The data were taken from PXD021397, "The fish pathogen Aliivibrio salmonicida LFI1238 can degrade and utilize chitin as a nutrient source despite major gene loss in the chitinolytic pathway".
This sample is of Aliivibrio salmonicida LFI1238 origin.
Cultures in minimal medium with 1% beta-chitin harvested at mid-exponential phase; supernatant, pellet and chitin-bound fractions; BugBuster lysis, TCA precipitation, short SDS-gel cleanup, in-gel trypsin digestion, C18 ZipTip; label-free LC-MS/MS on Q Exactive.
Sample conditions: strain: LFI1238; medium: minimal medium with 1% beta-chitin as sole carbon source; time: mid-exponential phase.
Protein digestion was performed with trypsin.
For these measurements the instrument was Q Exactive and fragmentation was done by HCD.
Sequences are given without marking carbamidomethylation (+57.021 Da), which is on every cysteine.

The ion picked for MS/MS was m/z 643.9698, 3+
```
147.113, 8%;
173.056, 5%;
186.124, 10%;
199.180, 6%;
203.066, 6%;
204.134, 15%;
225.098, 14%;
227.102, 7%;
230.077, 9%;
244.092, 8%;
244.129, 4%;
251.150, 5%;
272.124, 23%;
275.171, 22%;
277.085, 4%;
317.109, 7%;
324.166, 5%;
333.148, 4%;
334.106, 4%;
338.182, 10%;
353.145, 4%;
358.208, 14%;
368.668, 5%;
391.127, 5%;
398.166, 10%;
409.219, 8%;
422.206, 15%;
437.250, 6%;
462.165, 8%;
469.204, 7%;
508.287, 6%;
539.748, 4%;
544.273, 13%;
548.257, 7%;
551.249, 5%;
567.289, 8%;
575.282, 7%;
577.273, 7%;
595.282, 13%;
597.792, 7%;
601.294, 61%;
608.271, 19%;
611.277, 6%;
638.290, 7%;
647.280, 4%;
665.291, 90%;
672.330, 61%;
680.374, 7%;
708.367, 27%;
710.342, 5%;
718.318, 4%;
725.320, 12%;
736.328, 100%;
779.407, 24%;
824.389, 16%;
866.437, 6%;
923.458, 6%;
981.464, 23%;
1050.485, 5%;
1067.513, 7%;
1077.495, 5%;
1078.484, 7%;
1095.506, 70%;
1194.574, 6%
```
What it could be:
* GDVVSHIASDNVAGGEM[+15.9949]AGK, probability 99%
Modifications: oxidation on M17
Chemical formula: C78H128N24O31S
Mass error: -1.2 ppm
Explained intensity: 89%
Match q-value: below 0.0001
Measured neutral mass: 1928.888 Da
Peak annotations: 147.113 y1, 204.134 y2, 275.171 y3, 422.206 y4, 551.249 y5, 608.271 y6, 665.291 y7, 333.148 y7(2+), 736.328 y8, 368.668 y8(2+), 173.056 b2, 272.124 b3, 595.282 b6, 708.367 b7, 779.407 b8, 866.437 b9, 981.464 b10, 1095.506 b11, 548.257 b11(2+), 1194.574 b12, 597.792 b12(2+), 186.124 y2-18, 358.208 y4-64, 544.273 y6-64, 601.294 y7-64, 647.280 y7-18, 672.330 y8-64, 718.318 y8-18, 577.273 b6-18, 1077.495 b11-18, 1078.484 b11-17, 539.748 b11-17(2+), 244.129 a3, 567.289 a6, 680.374 a7, 1067.513 a11, 638.290 prec-17(3+), 203.066 SD internal, 225.098 SH internal, 230.077 DN internal, 244.092 GGE internal, 251.150 HI internal, 277.085 EM[+15.9949] internal, 317.109 SDN internal, 324.166 VSH internal, 334.106 GEM[+15.9949] internal, 338.182 SHI internal, 391.127 GGEM[+15.9949] internal, 409.219 SHIA internal, 437.250 VSHI internal